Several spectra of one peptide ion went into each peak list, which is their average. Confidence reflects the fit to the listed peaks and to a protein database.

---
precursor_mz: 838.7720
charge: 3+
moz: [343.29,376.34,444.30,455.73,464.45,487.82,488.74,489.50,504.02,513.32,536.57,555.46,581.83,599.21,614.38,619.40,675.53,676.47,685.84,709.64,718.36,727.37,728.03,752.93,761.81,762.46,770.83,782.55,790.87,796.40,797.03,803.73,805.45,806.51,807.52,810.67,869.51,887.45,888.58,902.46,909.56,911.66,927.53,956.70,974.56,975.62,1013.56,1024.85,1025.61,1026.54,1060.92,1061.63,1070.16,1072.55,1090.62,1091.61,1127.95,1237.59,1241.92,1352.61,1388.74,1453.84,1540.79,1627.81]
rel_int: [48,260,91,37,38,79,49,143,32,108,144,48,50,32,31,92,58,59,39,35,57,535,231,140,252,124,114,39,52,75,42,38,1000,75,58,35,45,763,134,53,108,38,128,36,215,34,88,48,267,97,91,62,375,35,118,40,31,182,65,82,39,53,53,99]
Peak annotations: 376.34 -> y1, 489.50 -> y2, 675.53 -> y4, 887.45 -> y6, 444.30 -> y6++, 974.56 -> y7, 487.82 -> y7++, 1061.63 -> y8, 581.83 -> y9++, 343.29 -> b1, 555.46 -> b3, 927.53 -> b7, 1090.62 -> b8, 1237.59 -> b9, 619.40 -> b9++, 1352.61 -> b10, 1453.84 -> b11, 1540.79 -> b12, 770.83 -> b12++, 1627.81 -> b13, 1013.56 -> b17++, 1070.16 -> b18++, 869.51 -> y6-H2O, 909.56 -> b7-H2O, 1072.55 -> b8-H2O, 718.36 -> b11-H2O++, 761.81 -> b12-H2O++, 805.45 -> b13-H2O++, 911.66 -> b15-H2O++, 1060.92 -> b18-H2O++, 727.37 -> b5 or b11++, 888.58 -> y6 isotope, 975.62 -> y7 isotope, 1091.61 -> b8 isotope
Leading candidate: [TMT6plex]-LPDATLSYFDTSSPDGELK[TMT6plex] (prob. 99%)
Modifications: a TMT 6/10/11-plex tag on the N-terminus and a TMT 6/10/11-plex tag on K19 | Molecular formula: C107[13C]8H178N22[15N]2O38 | Cleavages seen: 12 of 18

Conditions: Species sampled: Zea mays. MS/MS fragmentation: CID. Expect fragment mass errors of up to 0.5 m/z.